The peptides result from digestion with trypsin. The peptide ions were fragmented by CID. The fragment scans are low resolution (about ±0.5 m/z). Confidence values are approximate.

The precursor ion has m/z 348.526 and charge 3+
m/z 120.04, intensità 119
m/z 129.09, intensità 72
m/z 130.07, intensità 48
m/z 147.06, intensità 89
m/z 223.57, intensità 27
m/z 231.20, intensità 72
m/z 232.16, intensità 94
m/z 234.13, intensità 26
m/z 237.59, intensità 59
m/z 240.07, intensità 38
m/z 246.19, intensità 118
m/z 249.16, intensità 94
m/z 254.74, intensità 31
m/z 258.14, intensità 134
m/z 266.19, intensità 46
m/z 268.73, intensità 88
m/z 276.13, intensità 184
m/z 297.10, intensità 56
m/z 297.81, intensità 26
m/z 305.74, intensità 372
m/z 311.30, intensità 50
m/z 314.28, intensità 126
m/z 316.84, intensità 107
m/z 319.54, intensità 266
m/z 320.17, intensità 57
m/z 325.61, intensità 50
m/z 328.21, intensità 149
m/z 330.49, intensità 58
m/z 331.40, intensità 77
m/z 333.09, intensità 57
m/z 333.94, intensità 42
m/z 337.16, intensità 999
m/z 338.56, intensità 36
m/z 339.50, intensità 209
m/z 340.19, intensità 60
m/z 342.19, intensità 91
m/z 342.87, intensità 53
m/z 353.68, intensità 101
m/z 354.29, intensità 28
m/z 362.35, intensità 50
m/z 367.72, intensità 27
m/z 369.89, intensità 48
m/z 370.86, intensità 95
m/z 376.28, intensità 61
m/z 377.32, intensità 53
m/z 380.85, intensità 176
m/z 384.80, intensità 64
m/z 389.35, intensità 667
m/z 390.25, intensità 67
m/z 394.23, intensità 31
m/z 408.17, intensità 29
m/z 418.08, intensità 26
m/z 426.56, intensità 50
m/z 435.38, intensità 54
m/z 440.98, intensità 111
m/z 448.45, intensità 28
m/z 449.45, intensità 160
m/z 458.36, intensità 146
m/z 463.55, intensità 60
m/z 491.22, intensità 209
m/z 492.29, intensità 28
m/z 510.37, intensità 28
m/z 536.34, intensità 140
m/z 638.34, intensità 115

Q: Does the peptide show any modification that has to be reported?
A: Nope.

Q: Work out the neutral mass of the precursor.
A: Applying (m/z − 1.00728) × 3 yields 1042.556 Da.

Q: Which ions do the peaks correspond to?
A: 120.04 [F immonium], 147.06 [y1], 249.16 [b2-NH3], 258.14 [y2-H2O], 266.19 [b2], 268.73 [y4^2], 276.13 [y2], 305.74 [y7^3], 316.84 [y5-H2O^2], 328.21 [b5^2], 389.35 [y3], 390.25 [y3 iso1], 394.23 [b3], 449.45 [b7^2 or y7-H2O^2], 458.36 [y7^2], 536.34 [y4]

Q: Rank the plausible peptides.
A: KHQNFIEK
How sure: almost certain

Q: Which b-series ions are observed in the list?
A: b2, b3 and b5.

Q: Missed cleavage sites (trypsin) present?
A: After K1; 1 in total.

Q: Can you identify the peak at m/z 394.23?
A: At m/z 394.23 the ion is b3, which denotes the first 3 residues (KHQ), charge 1+.